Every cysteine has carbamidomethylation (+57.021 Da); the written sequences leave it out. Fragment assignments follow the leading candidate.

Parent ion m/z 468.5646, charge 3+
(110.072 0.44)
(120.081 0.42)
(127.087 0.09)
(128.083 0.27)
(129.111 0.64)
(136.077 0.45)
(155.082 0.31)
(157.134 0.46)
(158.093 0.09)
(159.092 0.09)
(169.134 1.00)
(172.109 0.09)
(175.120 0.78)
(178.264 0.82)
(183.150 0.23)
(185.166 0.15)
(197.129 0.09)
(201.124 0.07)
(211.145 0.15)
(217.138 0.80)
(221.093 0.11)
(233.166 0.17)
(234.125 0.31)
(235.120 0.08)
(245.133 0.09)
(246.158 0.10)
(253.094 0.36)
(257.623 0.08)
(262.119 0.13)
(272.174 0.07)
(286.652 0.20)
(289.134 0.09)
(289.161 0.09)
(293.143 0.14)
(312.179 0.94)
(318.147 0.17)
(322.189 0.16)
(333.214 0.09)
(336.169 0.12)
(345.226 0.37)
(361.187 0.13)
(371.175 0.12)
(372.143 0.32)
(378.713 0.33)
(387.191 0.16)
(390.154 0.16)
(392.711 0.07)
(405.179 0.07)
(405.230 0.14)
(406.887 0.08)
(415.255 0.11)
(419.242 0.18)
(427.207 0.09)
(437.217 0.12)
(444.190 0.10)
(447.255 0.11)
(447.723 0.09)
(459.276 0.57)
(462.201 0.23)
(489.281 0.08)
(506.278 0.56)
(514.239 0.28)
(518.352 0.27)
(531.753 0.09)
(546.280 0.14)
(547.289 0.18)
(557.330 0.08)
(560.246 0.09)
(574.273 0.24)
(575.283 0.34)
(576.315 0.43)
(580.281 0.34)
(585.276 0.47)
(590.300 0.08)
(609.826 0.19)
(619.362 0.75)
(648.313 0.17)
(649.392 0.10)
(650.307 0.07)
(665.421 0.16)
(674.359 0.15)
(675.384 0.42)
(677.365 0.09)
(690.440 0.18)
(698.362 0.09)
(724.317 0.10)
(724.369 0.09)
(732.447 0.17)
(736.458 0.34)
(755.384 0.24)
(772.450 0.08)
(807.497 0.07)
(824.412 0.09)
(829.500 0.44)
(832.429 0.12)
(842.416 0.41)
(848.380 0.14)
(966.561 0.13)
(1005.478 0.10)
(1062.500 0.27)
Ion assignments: 175.120 [y1+ +R] | 312.179 [y2+ +H] | 427.207 [y3+ +D] | 514.239 [y4+ +S] | 257.623 [y4++] | 585.276 [y5+ +A] | 293.143 [y5++] | 698.362 [y6+ +I] | 755.384 [y7+ +G] | 842.416 [y8+ +S] | 1005.478 [y9+ +Y] | 1062.500 [y10+ +G] | 531.753 [y10++] | 580.281 [y11++ +P] | 387.191 [y11+++] | 245.133 [b2+ +LM] | 158.093 [y1-NH3+] | 824.412 [y8-H2O+] | 217.138 [a2+] | 318.147 [internal PGY] | 405.179 [internal PGYS] | 462.201 [internal PGYSG] | 575.283 [internal PGYSGI] | 110.072 [immonium H] | 136.077 [immonium Y]
Assignment: LMPGYSGIASDHR
Match confidence: very high
Chemical formula: C60H94N18O19S | Monoisotopic mass: 1402.6663 Da | Precursor mass error: +4.0 ppm | Share of listed intensity explained: 31% | Backbone bonds with an ion: 11 of 12 | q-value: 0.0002 | Protein: Probable transcriptional regulator protein, LacI family (RHE_CH00611, Q2KCK9) | Protein positions: 146-158 | Organism: Rhizobium etli
Looks chimeric with: AIHDHPLITVMR, charge 3, m/z 468.26; its peaks: 322.189 [b3+] | 405.230 [y3+] | 437.217 [b4+] | 506.278 [y4+] | 574.273 [b5+] | 619.362 [y5+] | 732.447 [y6+] | 829.500 [y7+] | 966.561 [y8+]

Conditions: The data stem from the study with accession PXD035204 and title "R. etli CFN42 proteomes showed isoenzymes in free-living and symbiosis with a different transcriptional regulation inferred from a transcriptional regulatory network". The sample derives from Rhizobium etli CFN 42. Comparative proteomics of Rhizobium etli CFN42 grown free-living for 6 h in ammonium-succinate minimal medium versus bacteroids isolated from Phaseolus vulgaris nodules at 18 days post-inoculation. Protein profiles were used to identify condition-specific isoenzymes and to infer transcriptional regulatory networks for each state. Experimental condition: strain: CFN42; material: bacteroids from root nodules; setting: symbiosis with Phaseolus vulgaris; time: 18 days post-inoculation. Enzyme: trypsin. Acquired on LTQ with HCD.